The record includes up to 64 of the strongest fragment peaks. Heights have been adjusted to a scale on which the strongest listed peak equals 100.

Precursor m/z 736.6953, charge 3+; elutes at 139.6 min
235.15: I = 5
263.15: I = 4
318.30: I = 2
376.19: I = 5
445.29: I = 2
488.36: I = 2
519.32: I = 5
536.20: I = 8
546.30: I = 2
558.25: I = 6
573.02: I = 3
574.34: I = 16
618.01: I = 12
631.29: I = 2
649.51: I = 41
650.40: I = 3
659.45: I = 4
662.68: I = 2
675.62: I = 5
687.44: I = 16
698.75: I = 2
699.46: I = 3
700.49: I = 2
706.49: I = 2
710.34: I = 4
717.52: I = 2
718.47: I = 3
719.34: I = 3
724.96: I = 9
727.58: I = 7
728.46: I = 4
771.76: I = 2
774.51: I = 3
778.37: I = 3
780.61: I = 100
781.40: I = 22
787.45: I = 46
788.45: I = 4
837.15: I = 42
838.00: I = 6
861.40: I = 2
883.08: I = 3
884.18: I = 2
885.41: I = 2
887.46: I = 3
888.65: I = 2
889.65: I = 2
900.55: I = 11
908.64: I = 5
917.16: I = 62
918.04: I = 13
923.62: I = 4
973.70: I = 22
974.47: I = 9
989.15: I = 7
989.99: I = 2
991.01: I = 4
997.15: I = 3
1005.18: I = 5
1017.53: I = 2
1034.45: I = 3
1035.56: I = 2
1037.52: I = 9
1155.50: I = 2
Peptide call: DFLC(cam)LPLDPDHGVLQPEDK 0.99
Mods: carbamidomethylation on C4 | Molecular formula: C98H150N24O32S | Theoretical neutral mass: 2207.0569 Da | Bonds covered: 6 of 18 | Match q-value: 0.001 | Stretches of unproven order: D1-F2, P6-L7, P9-K19
Ions assigned:
235.15,a2
263.15,b2
376.19,b3
536.20,b4
618.01,y11^2
631.29,b5-18
649.51,y17^3 or b5
675.62,y12^2
780.61,y14^2
837.15,y15^2
900.55,b16-18^2
917.16,y16^2
973.70,y17^2

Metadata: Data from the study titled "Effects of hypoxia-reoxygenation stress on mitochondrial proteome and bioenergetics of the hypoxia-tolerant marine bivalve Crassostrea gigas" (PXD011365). The specimen is from Magallana gigas. Sample conditions: material: gill mitochondria; extract: phosphoprotein-enriched mitochondrial proteins. Proteolytic enzyme: trypsin. Note that fragmentation was by CID. Expect fragment mass errors of up to 0.5 m/z.